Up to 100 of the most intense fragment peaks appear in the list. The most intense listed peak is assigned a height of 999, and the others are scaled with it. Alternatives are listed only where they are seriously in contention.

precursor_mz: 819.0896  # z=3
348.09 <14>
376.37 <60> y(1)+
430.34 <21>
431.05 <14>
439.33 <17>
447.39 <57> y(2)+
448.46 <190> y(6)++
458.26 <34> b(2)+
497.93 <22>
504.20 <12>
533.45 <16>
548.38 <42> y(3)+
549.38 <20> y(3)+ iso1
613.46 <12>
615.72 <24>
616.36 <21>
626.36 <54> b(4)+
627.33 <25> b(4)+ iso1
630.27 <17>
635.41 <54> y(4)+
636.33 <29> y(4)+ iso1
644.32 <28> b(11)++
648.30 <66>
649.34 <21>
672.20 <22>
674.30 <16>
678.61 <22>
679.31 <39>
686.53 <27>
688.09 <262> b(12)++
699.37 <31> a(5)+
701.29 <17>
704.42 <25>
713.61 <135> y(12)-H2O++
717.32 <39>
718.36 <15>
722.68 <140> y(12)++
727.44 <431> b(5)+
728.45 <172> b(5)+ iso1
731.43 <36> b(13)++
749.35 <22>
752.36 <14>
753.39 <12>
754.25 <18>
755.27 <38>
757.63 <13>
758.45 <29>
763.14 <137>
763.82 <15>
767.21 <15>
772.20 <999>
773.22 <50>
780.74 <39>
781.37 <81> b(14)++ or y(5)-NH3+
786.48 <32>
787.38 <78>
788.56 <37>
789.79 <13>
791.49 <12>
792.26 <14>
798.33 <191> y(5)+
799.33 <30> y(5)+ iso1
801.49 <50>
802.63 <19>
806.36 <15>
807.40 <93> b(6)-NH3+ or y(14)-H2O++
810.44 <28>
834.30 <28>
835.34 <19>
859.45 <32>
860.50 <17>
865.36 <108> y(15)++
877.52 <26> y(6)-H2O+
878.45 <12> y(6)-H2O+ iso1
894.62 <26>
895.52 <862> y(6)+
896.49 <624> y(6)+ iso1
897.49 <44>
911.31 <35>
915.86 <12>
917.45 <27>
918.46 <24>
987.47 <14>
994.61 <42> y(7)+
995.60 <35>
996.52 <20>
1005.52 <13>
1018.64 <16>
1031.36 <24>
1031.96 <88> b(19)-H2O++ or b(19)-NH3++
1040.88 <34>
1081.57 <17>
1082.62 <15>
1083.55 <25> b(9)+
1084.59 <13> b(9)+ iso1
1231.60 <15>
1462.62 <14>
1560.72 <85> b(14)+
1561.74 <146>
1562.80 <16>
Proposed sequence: (+229.16)-NNPATPSTAM(+15.99)GSSVPYSTAK(+229.16) (99%)
Mods: a TMT 6/10/11-plex tag on the N-terminus, oxidation on M10 and a TMT 6/10/11-plex tag on K20 | Elemental formula: C99[13C]8H173N25[15N]2O36S | Monoisotopic mass: 2454.2466 Da | Precursor mass error: +0.1 ppm | Intensity explained: 59% | Organism: Homo sapiens

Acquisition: The sample was taken from Homo sapiens. Conditions of this sample: run type: fraction series; strain: Jurkat; material: cells; health: T-cell acute lymphoblastic leukemia cell line; time: 4 hours; tmt channels: vehicle (DMSO) x3, ALV1 1 µM, ALV2 1 µM; fraction: 7. Enzyme: trypsin. These are CID spectra acquired on Orbitrap Fusion Lumos. Fragment m/z values are accurate only to about 0.5.